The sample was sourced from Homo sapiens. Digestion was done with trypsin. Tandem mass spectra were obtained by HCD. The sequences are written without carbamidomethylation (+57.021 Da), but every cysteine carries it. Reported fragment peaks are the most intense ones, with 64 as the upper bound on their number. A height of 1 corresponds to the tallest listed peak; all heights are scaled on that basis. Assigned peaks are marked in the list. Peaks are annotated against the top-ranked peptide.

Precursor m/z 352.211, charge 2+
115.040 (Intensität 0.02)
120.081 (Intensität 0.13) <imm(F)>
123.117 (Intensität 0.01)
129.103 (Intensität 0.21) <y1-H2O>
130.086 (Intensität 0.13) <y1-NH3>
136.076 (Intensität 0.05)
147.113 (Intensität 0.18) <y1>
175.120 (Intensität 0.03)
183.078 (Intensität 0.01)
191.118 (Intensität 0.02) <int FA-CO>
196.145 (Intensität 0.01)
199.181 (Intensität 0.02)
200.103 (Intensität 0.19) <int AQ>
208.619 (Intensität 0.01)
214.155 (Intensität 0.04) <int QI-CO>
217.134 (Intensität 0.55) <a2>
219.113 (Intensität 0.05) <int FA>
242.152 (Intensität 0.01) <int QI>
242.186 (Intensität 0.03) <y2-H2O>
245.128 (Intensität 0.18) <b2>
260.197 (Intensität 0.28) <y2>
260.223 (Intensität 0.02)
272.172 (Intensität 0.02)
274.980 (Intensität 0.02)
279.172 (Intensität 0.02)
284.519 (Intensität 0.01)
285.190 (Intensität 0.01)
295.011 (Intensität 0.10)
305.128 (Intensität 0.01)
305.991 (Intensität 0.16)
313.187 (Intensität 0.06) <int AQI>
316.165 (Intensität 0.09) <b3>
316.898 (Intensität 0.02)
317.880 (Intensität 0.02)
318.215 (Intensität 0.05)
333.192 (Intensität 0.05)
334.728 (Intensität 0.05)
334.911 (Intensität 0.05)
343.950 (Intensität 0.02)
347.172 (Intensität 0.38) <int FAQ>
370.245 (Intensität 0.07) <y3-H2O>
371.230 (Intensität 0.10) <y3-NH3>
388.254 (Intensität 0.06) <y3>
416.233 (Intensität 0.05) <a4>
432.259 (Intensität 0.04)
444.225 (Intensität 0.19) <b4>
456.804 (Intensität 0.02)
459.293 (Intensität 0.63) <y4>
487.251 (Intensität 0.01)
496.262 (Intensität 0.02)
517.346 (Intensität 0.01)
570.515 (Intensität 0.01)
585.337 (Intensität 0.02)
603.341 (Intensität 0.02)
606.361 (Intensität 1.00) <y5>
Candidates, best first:
1) PFAQIK, probability 0.99
Modified residues: none
Bonds covered: 5 of 5
Neutral mass: 702.407 Da